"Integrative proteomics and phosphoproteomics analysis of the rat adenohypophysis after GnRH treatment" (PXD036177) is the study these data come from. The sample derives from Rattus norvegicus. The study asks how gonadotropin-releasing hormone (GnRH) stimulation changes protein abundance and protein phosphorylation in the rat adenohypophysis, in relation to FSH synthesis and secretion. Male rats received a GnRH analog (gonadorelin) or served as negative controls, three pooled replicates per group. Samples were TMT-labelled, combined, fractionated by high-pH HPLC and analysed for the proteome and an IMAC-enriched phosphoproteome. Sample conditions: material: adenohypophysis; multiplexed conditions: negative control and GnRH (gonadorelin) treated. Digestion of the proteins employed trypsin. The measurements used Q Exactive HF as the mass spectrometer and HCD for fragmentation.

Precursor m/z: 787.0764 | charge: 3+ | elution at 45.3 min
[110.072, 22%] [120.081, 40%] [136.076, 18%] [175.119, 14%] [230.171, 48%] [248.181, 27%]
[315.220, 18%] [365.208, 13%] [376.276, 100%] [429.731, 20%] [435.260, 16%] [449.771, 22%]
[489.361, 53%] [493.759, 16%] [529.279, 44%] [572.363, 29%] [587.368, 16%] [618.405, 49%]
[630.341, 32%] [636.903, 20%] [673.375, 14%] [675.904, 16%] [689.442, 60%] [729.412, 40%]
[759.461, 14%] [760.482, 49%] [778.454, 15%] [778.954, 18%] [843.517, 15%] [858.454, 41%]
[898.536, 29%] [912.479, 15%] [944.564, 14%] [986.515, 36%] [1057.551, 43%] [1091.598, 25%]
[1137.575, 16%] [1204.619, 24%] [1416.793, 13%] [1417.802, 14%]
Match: (tmt)-NATNVEQAFM(ox)TM(ox)AAEIK(tmt), probability 99%
PTMs: a TMT 6/10/11-plex tag on the N-terminus, oxidation on M10, oxidation on M12 and a TMT 6/10/11-plex tag on K17; Formula: C95[13C]8H169N23[15N]2O33S2; Mass error: +4.6 ppm; Share of listed intensity explained: 59%; Cleavages seen: 11 of 16; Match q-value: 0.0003
Identified fragments: {"y1": 376.276, "y2": 489.361, "y3": 618.405, "y4": 689.442, "y5": 760.482, "b4": 630.341, "b5": 729.412, "b6": 858.454, "b7": 986.515, "b8": 1057.551, "b9": 1204.619, "y6-CH4SO": 843.517, "y7-CH4SO": 944.564, "y8-CH4SO": 1091.598, "imm F": 120.081, "intact tag": 230.171}